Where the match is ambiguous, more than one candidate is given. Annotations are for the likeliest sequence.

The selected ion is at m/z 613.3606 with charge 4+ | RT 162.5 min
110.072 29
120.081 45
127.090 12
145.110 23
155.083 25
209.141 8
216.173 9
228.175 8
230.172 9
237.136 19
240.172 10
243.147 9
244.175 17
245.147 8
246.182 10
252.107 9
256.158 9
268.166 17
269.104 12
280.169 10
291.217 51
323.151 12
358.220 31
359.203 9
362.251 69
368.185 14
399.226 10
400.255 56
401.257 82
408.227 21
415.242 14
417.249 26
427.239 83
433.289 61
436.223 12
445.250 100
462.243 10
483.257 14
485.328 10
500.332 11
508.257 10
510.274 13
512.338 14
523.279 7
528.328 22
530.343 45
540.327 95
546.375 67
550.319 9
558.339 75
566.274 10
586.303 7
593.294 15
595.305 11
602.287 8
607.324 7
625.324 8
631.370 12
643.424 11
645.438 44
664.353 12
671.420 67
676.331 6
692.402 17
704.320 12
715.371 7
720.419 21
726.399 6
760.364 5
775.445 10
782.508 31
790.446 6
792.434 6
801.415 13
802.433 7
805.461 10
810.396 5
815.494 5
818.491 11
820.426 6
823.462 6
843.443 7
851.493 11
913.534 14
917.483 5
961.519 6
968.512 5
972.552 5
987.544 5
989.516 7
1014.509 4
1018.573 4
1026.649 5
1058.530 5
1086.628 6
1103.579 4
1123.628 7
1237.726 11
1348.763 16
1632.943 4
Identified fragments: 110.072 = Imm-H, 120.081 = Imm-F, 145.110 = cleaved tag, 155.083 = int(PG), 209.141 = int(HV-28), 237.136 = int(HV), 244.175 = b1, 268.166 = int(PGL), 269.104 = int(MH), 291.217 = y1, 358.220 = b2, 362.251 = y2, 427.239 = b3-18, 433.289 = y3, 445.250 = b3, 530.343 = a4, 540.327 = b4-18, 546.375 = y4, 558.339 = b4, 643.424 = a5, 645.438 = y5, 671.420 = b5, 782.508 = y6, 818.491 = b6, 913.534 = y7, 972.552 = b8, 1237.726 = y11, 1348.763 = y12-17, 1632.943 = y15
Candidates, best first:
1. [+144.1021]-VNSLIFPGLQGGPLMHVIAAK[+144.1021] | very high, 99%
Error: +0.4 ppm | Intensity explained: 58% | Bonds covered: 15 of 20 | Stretches of unproven order: P7-G8, L9-Q10, G11-L14

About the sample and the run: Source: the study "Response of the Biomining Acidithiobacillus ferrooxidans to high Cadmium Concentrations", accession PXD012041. Species of origin: Acidithiobacillus ferrooxidans ATCC 53993. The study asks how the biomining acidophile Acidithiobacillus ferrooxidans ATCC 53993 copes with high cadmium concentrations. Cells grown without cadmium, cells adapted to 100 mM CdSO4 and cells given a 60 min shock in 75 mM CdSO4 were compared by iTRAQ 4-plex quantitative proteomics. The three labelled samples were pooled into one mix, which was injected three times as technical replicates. Sample conditions: strain: ATCC 53993; material: cells; itraq mix: control (114), adapted to 100 mM CdSO4 (115), 60 min shock in 75 mM CdSO4 (116). The digest was prepared with trypsin. Spectra were acquired on TripleTOF 5600.